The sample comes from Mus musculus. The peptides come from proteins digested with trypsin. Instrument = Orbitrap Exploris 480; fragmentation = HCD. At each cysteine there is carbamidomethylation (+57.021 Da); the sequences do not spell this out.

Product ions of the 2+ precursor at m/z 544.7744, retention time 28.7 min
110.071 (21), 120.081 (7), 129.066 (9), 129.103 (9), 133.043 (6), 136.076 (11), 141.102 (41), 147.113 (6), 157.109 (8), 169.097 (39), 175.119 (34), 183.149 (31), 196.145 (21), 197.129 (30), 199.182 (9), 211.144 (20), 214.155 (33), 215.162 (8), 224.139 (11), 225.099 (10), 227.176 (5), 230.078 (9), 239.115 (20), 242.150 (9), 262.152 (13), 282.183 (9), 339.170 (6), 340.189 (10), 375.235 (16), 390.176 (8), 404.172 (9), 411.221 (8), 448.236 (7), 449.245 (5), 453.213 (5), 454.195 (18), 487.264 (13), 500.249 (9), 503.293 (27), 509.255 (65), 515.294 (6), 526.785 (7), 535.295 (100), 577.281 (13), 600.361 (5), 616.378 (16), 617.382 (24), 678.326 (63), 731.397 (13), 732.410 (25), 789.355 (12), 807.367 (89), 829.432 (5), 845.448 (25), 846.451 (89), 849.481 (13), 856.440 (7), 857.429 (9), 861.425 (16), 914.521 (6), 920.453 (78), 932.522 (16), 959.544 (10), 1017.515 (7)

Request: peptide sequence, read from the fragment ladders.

Neutral precursor mass: 1087.534 Da, from m/z 544.7744 at charge 2+.

For the y series, read from the C-terminus and start from water plus a proton (19.018):
y1 175.119: +156.101 = R
y3 448.236: +273.117 = possibly C(+57.02) + L/I, or S + W (order not shown)
y4 577.281: +129.045 = E
y5 678.326: +101.045 = T
y6 807.367: +129.041 = E
y7 920.453: +113.086 = L/I
y8 1017.515: +97.062 = P
The whole peptide (MH+) lies 71.03 above the last y ion, matching A

b series | from N-terminus | start H+ (1.007):
b2 169.097: +168.090 = possibly A + P (order not shown)
b3 282.183: +113.086 = L/I
b4 411.221: +129.038 = E

That gives APLETE<273.117>R; these steps do not settle the rest. Any L could be I.

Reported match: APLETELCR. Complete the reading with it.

273.117 = LC[Carbamidomethyl] (calculated 273.115)
Whole peptide: calculated 1087.533 Da, measured 1087.534.

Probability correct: 0.99
Assigned peaks: 175.119 = y1, 448.236 = y3, 577.281 = y4, 678.326 = y5, 807.367 = y6, 920.453 = y7, 1017.515 = y8, 509.255 = y8^2+, 169.097 = b2, 282.183 = b3, 411.221 = b4, 157.109 = y1-H2O, 789.355 = y6-H2O, 500.249 = y8-H2O^2+, 141.102 = a2, 340.189 = PLE internal, 133.043 = immonium C(cam)